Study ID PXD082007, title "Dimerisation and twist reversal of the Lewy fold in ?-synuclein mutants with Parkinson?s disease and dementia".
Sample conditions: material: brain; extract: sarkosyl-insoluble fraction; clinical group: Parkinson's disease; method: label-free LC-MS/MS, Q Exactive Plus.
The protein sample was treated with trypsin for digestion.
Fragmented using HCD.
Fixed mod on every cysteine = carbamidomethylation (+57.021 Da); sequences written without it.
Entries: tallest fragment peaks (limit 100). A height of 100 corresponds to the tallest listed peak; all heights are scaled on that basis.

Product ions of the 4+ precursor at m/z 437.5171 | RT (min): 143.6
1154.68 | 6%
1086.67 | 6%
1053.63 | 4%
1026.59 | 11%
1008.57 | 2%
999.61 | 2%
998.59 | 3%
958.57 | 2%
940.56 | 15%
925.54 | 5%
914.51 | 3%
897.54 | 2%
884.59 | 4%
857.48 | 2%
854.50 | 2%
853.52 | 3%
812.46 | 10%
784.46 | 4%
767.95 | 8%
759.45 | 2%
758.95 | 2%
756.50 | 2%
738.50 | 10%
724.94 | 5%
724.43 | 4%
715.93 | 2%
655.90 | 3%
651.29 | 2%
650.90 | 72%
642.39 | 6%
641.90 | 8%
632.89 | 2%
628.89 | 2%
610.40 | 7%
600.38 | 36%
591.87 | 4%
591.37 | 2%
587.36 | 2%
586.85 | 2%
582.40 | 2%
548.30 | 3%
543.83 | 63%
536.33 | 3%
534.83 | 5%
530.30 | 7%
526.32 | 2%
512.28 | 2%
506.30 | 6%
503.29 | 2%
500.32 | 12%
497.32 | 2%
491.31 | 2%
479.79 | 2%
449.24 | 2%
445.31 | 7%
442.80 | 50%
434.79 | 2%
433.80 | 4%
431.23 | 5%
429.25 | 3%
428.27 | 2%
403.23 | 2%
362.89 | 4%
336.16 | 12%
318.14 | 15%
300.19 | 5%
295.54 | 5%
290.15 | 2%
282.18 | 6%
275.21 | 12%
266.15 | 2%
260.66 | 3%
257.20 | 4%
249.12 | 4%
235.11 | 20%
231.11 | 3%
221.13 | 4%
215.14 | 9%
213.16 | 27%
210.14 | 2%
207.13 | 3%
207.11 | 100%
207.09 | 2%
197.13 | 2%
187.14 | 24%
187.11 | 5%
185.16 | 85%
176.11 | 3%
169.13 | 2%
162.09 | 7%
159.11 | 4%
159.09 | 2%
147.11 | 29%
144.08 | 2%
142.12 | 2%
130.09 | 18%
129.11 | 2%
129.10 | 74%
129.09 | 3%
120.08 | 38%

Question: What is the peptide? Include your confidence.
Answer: LVSFTLSDLRAVGLKK
Reliability: confident, 99%

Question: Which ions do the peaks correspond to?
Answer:
- 120.08: Imm-F
- 129.10: y1-H2O
- 129.11: Imm-R
- 130.09: y1-NH3
- 147.11: y1
- 159.11: int. VS-CO
- 185.16: a2
- 187.11: int. VS
- 187.14: int. TL-CO
- 197.13: int. TL-H2O
- 207.11: int. SF-CO
- 213.16: b2
- 215.14: int. TL
- 221.13: int. FT-CO
- 231.11: int. FT-H2O
- 235.11: int. SF
- 249.12: int. FT
- 257.20: y2-H2O
- 275.21: y2
- 282.18: b3-H2O
- 295.54: y8³⁺
- 300.19: b3
- 318.14: int. SFT-H2O
- 336.16: int. SFT
- 362.89: y10³⁺
- 429.25: b4-H2O
- 442.80: y8²⁺
- 445.31: y4
- 449.24: int. SFTL
- 491.31: y9-H2O²⁺
- 500.32: y9²⁺
- 530.30: b5-H2O
- 534.83: y10-H2O²⁺
- 543.83: y10²⁺
- 548.30: b5
- 591.37: y11-H2O²⁺
- 600.38: y11²⁺
- 641.90: y12-H2O²⁺
- 642.39: y12-NH3²⁺
- 650.90: y12²⁺
- 724.43: y13²⁺
- 724.94: y13²⁺ M+1
- 758.95: y14-H2O²⁺
- 759.45: y14-H2O²⁺ M+1
- 767.95: y14²⁺
- 884.59: y8

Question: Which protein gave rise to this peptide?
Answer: E3 ubiquitin-protein ligase HECW2 (HECW2, Q9P2P5), residues 184 to 199.

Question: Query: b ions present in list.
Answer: b2, b3 and b5.

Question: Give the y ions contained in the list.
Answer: y1, y2, y4, y8, y9, y10, y11, y12, y13 and y14.